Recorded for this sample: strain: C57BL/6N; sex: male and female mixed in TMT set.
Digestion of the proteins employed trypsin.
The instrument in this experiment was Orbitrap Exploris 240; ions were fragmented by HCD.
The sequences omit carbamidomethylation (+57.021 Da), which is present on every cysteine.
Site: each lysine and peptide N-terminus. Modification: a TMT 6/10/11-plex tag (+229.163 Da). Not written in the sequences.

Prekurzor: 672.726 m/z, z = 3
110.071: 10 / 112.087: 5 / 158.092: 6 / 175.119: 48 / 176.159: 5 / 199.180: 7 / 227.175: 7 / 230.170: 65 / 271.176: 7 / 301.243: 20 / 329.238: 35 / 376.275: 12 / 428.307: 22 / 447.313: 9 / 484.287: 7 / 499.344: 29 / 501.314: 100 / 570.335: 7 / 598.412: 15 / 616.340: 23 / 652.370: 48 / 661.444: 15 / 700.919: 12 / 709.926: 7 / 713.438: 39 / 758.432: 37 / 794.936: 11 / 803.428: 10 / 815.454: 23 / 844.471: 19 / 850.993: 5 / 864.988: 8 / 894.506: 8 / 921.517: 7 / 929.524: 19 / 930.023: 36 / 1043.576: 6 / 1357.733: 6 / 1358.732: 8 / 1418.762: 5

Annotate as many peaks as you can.
175.119 is y1 +R; 501.314 is y4 +NVI; 616.340 is y5 +N[Deamidated]; 652.370 is y9++; 1418.762 is y10 +D; 794.936 is y12++ +AV; 844.471 is y13++ +V; 329.238 is b1 +V; 428.307 is b2 +V; 499.344 is b3 +A; 598.412 is b4 +V; 713.438 is b5 +D; 1043.576 is b8 +CGI; 700.919 is b9++ +K; 758.432 is b10++ +N[Deamidated]; 815.454 is b11++ +N; 864.988 is b12++ +V; 158.092 is y1-NH3; 271.176 is y2-NH3; 484.287 is y4-NH3; 301.243 is a1; 112.087 is imm. R-NH3; 230.170 is whole tag

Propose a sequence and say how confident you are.
VVAVDCGIKN[Deamidated]NVIR
Estimated confidence: high